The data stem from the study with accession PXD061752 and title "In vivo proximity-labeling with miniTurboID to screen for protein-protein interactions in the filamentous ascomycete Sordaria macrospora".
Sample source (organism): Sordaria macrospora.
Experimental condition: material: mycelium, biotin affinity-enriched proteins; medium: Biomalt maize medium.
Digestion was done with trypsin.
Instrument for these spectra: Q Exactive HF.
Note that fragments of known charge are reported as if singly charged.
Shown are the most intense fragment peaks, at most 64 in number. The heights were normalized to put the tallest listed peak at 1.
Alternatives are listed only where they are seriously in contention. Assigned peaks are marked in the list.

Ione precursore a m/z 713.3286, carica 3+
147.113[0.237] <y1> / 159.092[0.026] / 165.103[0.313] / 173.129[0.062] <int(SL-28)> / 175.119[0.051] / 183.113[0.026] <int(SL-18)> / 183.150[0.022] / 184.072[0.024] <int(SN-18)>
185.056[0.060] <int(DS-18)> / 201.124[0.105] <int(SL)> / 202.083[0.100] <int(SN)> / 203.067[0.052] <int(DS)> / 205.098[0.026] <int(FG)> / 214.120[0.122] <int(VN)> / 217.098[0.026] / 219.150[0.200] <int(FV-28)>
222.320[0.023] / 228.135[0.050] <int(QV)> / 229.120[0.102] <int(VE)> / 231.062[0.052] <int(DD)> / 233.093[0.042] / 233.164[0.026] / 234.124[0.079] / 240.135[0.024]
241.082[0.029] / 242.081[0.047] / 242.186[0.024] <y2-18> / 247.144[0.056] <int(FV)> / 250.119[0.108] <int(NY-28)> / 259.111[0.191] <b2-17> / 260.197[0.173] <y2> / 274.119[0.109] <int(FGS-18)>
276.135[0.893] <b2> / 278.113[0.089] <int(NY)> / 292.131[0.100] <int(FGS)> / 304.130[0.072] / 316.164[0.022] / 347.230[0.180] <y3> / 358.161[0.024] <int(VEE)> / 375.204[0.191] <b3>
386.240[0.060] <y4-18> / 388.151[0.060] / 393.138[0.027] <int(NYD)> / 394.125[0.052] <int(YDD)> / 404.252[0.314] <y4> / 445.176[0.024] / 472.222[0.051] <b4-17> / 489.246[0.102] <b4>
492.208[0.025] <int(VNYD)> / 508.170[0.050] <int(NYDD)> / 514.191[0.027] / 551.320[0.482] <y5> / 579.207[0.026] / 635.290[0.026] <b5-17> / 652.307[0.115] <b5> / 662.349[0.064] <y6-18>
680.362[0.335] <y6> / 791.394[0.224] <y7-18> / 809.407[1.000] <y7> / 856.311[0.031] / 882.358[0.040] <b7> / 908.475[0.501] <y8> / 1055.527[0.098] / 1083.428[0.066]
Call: FQVNYDDSNFVEEFGSLK (prob. 99%)
PTMs: none
Share of listed intensity explained: 86%
Bond coverage: 13 of 17
Protein match: lysine--tRNA ligase (SMACR_01083, A0A8S8ZWU0)
Residues: 102-119
Organism: Sordaria macrospora
Order not shown by the fragments: F1-Q2, S8-F10